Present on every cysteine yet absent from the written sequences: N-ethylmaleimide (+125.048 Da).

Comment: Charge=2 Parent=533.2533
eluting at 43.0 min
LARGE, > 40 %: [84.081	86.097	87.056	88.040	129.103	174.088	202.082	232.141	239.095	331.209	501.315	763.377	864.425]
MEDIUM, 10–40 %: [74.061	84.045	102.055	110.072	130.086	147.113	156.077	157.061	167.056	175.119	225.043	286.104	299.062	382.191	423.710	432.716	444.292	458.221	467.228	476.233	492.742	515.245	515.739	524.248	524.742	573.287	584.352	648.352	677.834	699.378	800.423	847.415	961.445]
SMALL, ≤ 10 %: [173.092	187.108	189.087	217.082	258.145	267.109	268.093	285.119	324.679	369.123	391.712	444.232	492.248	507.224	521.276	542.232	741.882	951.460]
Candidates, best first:
1. NSTDM[+15.9949]GLVGR 0.99
Modifications: oxidation on M5
Elemental formula: C41H72N14O17S
Error: -0.0 ppm
Intensity explained: 61%
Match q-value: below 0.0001
Source protein: LD21067p (PAPLA1, Q9VLS7)
Location: 1586-1595
Protein's organism: Drosophila melanogaster
Neutral mass: 1064.492 Da
Marked peaks: 232.141 is y2; 501.315 is y5; 331.209 is y3; 202.082 is b2; 174.088 is a2; 86.097 is Imm-L/I; 763.377 is y7; 864.425 is y8; 87.056 is a1; 88.040 is Imm-D; 74.061 is Imm-T; 648.352 is y6; 175.119 is y1; 699.378 is y7-64; 800.423 is y8-64; 423.710 is y8-18^2; 524.742 is precursor-17^2; 476.233 is y9^2; 584.352 is y6-64; 382.191 is y7^2; 524.248 is precursor-18^2; 444.292 is y4; 286.104 is b3-17; 432.716 is y8^2; 467.228 is y9-18^2; 285.119 is b3-18; 324.679 is y6^2; 444.232 is y9-64^2; 951.460 is y9; 217.082 is int TD; 189.087 is int ST

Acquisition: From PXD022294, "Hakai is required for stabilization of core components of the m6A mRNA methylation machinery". Species sampled: Drosophila melanogaster. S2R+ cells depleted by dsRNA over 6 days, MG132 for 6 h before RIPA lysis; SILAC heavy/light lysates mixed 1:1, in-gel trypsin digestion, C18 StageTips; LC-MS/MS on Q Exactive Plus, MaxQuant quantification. The proteins were cleaved with trypsin. Instrument: Q Exactive Plus; fragmentation: HCD.